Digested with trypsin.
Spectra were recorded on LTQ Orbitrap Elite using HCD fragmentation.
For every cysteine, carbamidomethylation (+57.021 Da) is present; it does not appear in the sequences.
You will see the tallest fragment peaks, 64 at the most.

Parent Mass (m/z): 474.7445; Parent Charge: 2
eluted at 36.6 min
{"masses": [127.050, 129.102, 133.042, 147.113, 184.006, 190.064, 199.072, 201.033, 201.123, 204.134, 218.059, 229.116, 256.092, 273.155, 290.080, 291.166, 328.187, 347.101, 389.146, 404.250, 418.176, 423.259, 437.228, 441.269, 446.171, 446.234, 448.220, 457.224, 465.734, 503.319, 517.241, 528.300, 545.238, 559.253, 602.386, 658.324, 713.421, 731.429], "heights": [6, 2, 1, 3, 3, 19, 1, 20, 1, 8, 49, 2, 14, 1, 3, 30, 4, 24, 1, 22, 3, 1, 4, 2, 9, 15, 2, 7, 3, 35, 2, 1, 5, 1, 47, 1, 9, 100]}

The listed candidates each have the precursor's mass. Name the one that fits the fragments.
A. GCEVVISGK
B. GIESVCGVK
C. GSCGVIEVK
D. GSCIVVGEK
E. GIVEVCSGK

A = GCEVVISGK. Series b and y, matched ions: 13 for A, 2 for B, 2 for C, 4 for D and 5 for E.

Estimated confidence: 99%
Fragment assignments:
- y1, 147.113
- y2, 204.134
- y3, 291.166
- y4, 404.250
- y5, 503.319
- y6, 602.386
- y7, 731.429
- y8++, 446.234
- b2, 218.059
- b3, 347.101
- b4, 446.171
- b5, 545.238
- b6, 658.324
- y1-H2O, 129.102
- y3-H2O, 273.155
- y7-H2O, 713.421
- y8-H2O++, 437.228
- a2, 190.064
- a4, 418.176
- a5, 517.241
- p-H2O++, 465.734
- internal-IS, 201.123
- internal-EV, 229.116
- internal-CE, 290.080
- internal-EVV, 328.187
- internal-CEV, 389.146
- internal-EVVI, 441.269
- immonium C(cam), 133.042